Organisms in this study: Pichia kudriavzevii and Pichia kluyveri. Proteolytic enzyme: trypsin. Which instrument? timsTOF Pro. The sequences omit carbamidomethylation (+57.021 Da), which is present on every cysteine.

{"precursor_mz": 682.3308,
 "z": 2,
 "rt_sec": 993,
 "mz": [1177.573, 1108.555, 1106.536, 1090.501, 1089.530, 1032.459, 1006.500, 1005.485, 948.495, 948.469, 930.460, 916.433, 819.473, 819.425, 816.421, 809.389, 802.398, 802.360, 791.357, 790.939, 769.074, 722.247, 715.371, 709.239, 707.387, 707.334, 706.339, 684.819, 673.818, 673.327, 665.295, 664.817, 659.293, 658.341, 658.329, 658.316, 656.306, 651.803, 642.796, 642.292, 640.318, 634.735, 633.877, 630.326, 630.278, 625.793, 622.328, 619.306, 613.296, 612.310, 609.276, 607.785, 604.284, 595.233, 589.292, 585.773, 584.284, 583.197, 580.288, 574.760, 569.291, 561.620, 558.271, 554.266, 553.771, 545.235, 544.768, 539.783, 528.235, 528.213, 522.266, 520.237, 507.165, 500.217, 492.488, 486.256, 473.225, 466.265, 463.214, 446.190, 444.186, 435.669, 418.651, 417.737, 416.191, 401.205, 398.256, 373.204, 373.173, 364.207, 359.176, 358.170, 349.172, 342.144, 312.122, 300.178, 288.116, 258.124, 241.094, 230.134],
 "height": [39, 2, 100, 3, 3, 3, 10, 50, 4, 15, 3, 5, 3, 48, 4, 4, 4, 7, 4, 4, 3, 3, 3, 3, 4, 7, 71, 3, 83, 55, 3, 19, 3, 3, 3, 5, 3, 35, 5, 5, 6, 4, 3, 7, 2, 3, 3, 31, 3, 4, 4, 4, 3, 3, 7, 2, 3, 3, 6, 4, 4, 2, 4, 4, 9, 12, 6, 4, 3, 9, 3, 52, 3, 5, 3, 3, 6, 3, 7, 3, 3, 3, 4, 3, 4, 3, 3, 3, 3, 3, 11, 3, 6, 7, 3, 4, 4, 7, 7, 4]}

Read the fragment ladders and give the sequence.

The 2+ precursor ion, m/z 682.3308, has neutral mass 1362.647 Da.

Reading from the C-terminal end, the y series starts at water plus a proton (19.018):
y(n) 349.172: +330.154 = an unread stretch
y(n) 463.214: +114.042 = N
y(n) 520.237: +57.023 = G
y(n) 619.306: +99.069 = V
y(n) 706.339: +87.033 = S
y(n) 819.425: +113.086 = L/I
y(n) 948.469: +129.044 = E
y(n) 1005.485: +57.016 = G
y(n) 1106.536: +101.051 = T
y(n) 1177.573: +71.037 = A
Last y -> MH+ (whole peptide): 186.08 = W

b series, read from the N-terminus, starting from a proton (1.007):
b2 258.124: +257.117 = a gap that may be A + W, or E + Q (this step gives no order)
b3 359.176: +101.052 = T
b4 416.191: +57.015 = G
b5 545.235: +129.044 = E
b6 658.316: +113.081 = L/I

The steps fix WATGELSVGN[gap 330.154], where a mass stands for residues that they leave open. Read L as L or I.

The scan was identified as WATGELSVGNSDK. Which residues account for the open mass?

330.154: SDK, 330.154 by calculation
Peptide mass: 1362.642 Da (calculated).

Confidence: 0.99
Fragment assignments: 258.124 [b2], 349.172 [y3], 358.170 [int SVGN], 359.176 [b3], 401.205 [y8-H2O²⁺], 416.191 [b4], 446.190 [y4-NH3], 463.214 [y4], 520.237 [y5], 544.768 [y11-H2O²⁺], 545.235 [b5], 553.771 [y11²⁺], 580.288 [y12-H2O²⁺], 589.292 [y12²⁺], 619.306 [y6], 630.326 [a6], 640.318 [b6-H2O], 658.316 [b6], 673.327 [prec-H2O²⁺], 673.818 [prec-NH3²⁺], 706.339 [y7], 802.398 [y8-NH3], 819.425 [y8], 930.460 [y9-H2O], 948.469 [y9], 1005.485 [y10], 1106.536 [y11], 1177.573 [y12]